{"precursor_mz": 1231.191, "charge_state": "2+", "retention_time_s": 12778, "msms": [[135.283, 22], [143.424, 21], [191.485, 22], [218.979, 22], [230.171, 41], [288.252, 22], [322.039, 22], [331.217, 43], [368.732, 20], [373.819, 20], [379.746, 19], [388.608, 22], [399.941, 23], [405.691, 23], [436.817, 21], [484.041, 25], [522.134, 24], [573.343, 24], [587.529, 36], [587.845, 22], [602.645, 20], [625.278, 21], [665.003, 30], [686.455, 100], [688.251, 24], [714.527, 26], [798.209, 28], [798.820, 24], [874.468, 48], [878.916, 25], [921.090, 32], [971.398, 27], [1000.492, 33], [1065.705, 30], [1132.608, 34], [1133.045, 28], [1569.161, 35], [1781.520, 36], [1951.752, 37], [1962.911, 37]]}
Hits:
1) [+229.1629]-TLESVDPIGGLTTFDILTAIR (weak)
Precursor neutral mass: 2460.367 Da
Peak identities:
intact tag	230.171
b1	331.217
b3	573.343
y6	686.455
b6	874.468

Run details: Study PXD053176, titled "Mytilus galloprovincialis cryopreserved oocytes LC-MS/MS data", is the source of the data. The sample was prepared from Mytilus galloprovincialis. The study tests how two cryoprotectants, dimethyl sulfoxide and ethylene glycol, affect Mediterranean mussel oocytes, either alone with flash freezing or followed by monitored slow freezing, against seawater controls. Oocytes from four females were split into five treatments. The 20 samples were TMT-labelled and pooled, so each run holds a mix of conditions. Conditions of this sample: material: oocytes; multiplexed conditions: seawater control, DMSO 1.5 M, ethylene glycol 1.5 M, each cryoprotectant with flash freezing or monitored slow freezing; fraction: 6. Cleavage enzyme: trypsin. What were the spectra measured on? LTQ Orbitrap Elite.